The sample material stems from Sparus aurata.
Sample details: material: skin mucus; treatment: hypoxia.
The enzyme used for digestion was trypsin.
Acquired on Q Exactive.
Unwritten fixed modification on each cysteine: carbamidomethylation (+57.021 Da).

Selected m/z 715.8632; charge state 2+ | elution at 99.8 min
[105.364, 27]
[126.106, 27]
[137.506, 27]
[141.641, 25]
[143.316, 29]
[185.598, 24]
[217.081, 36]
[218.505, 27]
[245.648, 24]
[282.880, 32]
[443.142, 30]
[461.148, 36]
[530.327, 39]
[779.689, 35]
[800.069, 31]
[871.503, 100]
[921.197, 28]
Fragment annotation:
b_2: 217.081
b_4-H2O: 443.142
b_4: 461.148
y_5: 530.327
y_8: 871.503
Top hit: DTEDVPMILVGNK 90%
Formula: C61H103N15O22S | Matched intensity: 42% | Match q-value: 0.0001 | Neutral mass: 1429.712 Da